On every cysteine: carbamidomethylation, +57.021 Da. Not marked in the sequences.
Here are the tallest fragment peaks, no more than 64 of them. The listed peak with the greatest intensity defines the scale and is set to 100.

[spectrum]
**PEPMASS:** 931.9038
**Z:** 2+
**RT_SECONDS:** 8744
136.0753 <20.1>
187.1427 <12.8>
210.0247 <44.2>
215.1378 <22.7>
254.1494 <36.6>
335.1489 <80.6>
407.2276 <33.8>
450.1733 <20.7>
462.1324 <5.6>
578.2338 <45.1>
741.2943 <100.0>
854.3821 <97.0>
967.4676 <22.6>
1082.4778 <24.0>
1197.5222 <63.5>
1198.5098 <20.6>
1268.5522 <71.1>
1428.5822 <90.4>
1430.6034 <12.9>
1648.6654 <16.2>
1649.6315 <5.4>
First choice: LTGYCADDILYQDCR
Estimated confidence: 99%
Modifications: only the fixed ones
Monoisotopic mass: 1861.7975 Da
Mass error: -2.4 ppm
Backbone bonds with an ion: 11 of 14
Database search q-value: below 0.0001
Fragment matches: 741.29 (y5) | 854.38 (y6) | 1428.58 (y11) | 335.15 (y2) | 1268.55 (y10) | 1197.52 (y9) | 578.23 (y4) | 254.15 (b3-H2O) | 1082.48 (y8) | 215.14 (b2) | 967.47 (y7) | 450.17 (y3) | 136.08 (imm. Y) | 1648.67 (y13) | 187.14 (a2)

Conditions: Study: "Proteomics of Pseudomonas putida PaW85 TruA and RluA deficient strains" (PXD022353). The sample material stems from Pseudomonas putida KT2440. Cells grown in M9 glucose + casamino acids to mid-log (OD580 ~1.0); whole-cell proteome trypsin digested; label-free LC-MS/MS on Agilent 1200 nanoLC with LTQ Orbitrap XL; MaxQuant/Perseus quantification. Sample details: strain: PaW85 (KT2440 isogenic); material: whole cells; genotype: rluA deletion; medium: M9 glucose + casamino acids; time: mid-log phase. Protein cleavage by trypsin. These spectra were measured on LTQ Orbitrap XL.